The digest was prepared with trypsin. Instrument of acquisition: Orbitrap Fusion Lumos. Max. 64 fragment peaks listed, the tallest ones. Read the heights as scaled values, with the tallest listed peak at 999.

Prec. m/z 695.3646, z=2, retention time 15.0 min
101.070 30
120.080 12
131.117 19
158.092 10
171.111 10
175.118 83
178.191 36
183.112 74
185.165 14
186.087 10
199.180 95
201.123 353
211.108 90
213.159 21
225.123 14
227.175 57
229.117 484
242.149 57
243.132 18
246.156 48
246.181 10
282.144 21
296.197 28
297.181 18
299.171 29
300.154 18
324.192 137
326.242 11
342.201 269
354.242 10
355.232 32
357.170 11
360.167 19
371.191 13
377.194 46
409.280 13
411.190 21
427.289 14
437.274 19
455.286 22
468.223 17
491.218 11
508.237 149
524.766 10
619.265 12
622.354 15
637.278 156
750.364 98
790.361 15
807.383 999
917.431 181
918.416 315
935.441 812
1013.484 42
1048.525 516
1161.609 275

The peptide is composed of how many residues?
12 residues.

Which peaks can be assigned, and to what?
* 101.070 = imm. Q
* 158.092 = y1-NH3+
* 171.111 = GL internal
* 175.118 = y1+
* 185.165 = VL-CO internal
* 186.087 = QG internal
* 199.180 = LL-CO internal
* 201.123 = a2+
* 211.108 = b2-H2O+
* 213.159 = VL internal
* 225.123 = LE-H2O internal
* 227.175 = LL internal
* 229.117 = b2+
* 242.149 = LQ internal
* 243.132 = LE internal
* 246.156 = y2+
* 282.144 = GLE-H2O internal
* 299.171 = LQG internal
* 300.154 = GLE internal
* 324.192 = b3-H2O+
* 326.242 = VLL internal
* 342.201 = b3+
* 355.232 = LLQ internal
* 360.167 = y3-NH3+
* 377.194 = y3+
* 427.289 = a4+
* 437.274 = b4-H2O+
* 455.286 = b4+
* 468.223 = y8++
* 508.237 = y4+
* 524.766 = y9++
* 619.265 = y5-H2O+
* 622.354 = b6-H2O+
* 637.278 = y5+
* 750.364 = y6+
* 790.361 = y7-NH3+
* 807.383 = y7+
* 917.431 = y8-H2O+
* 918.416 = y8-NH3+
* 935.441 = y8+
* 1048.525 = y9+
* 1161.609 = y10+

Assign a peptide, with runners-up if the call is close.
EVLLQGLEMMAR
ID confidence: firm
Other possibilities: none